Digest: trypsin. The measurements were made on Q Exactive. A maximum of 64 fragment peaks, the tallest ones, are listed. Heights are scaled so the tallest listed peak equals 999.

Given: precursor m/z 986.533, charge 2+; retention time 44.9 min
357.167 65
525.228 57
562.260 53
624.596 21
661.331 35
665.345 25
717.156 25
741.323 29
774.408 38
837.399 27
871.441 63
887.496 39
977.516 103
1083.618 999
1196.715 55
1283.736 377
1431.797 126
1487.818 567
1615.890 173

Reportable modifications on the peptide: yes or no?
None.

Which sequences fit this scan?
#1 QDLQGFSIPVILVENSGR (99%)

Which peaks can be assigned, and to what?
  1083.618 y10
  1487.818 y14
  1283.736 y12
  1615.890 y15
  977.516 parent-H2O 2+
  871.441 b8-H2O
  525.228 b5-NH3
  1196.715 y11
  562.260 y5
  887.496 y8
  774.408 y7
  661.331 y6

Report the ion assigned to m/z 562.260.
That's y5 at m/z 562.260, in other words the last 5 residues (ENSGR), charge 1+.

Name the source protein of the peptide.
Translocase of chloroplast 34, chloroplastic (TOC34, Q38906), residues 197 to 214; the same sequence is also encoded elsewhere (other genes: 3).

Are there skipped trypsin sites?
No.